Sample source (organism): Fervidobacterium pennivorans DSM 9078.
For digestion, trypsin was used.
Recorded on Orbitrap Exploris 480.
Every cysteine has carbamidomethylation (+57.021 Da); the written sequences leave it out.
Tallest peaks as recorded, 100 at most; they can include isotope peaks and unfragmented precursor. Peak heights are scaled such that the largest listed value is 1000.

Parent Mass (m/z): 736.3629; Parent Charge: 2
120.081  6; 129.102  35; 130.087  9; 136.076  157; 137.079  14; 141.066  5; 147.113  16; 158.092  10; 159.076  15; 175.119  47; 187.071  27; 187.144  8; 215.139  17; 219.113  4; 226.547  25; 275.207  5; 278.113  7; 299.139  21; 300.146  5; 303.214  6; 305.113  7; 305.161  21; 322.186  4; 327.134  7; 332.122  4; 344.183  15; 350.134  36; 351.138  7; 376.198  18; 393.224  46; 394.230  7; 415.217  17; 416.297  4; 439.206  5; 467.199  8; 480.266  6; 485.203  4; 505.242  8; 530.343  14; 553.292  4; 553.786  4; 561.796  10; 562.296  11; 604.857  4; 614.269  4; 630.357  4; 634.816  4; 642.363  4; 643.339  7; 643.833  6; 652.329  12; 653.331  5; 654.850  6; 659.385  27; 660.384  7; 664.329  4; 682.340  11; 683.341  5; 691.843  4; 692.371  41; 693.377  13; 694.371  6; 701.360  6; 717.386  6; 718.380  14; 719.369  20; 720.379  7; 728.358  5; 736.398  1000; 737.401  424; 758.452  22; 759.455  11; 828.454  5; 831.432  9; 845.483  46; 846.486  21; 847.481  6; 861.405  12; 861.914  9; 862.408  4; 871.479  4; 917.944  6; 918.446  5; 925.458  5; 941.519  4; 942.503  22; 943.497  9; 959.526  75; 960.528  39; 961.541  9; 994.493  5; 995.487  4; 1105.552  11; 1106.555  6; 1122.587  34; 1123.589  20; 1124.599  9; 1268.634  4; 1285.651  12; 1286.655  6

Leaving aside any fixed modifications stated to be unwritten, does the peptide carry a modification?
No, none to report.

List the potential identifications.
GEYYNSVENLRK
Est. probability: 0.99

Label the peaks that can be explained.
y1-H2O at 129.102, y1-NH3 at 130.087, Y immonium at 136.076, Y immonium+i at 137.079, y1 at 147.113, a2 at 159.076, b2 at 187.071, internal YN at 278.113, internal YY-CO at 299.139, internal YY-CO+i at 300.146, y2 at 303.214, internal YY at 327.134, b3-H2O at 332.122, b3 at 350.134, b3+i at 351.138, y3 at 416.297, y8^2 at 480.266, y4 at 530.343, y9-NH3^2 at 553.292, y9^2 at 561.796, y9^2+i at 562.296, y10-NH3^2 at 634.816, y5-NH3 at 642.363, y5 at 659.385, y5+i at 660.384, y6 at 758.452, y6+i at 759.455, y7-NH3 at 828.454, y7 at 845.483, y7+i at 846.486, y8-H2O at 941.519, y8-NH3 at 942.503, y8 at 959.526, y8+i at 960.528, y9-NH3 at 1105.552, y9-NH3+i at 1106.555, y9 at 1122.587, y9+i at 1123.589, y9+2i at 1124.599, y10-NH3 at 1268.634, y10 at 1285.651, y10+i at 1286.655

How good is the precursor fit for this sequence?
Against the calculated m/z of 736.3624, the error is +0.6 ppm.

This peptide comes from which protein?
NADH:ubiquinone oxidoreductase, NADH-binding (51 kD) subunit (Ferpe_1116, H9UCH4), residues 228 to 239.